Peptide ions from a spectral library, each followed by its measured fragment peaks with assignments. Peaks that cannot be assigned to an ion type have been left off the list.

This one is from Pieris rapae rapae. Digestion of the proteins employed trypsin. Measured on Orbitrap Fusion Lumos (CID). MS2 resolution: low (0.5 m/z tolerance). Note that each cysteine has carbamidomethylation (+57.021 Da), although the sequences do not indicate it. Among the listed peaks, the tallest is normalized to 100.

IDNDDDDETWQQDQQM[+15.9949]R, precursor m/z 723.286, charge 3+
304.07 59 y2-H2O
450.10 42 y3
475.07 30 y7++
568.20 78 y8++
601.35 37 b10-H2O++
618.79 100 y9++
674.24 43 b11++
693.20 82 y5
821.26 53 y6
924.14 41 b15++
932.16 44 b8
949.22 28 y7
970.20 27 y15++
997.48 31 b16++
1033.25 62 b9
1034.34 29 b9 isotope
How sure: 0.99

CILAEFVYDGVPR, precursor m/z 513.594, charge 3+
272.07 44 y2
353.82 86 y6++
417.54 100 b7++
428.31 35 y4
498.85 94 b8++
543.15 49 y5
556.08 21 b9++
706.30 49 y6
734.32 33 b6
833.40 58 b7
834.25 26 b7 isotope
How sure: 0.99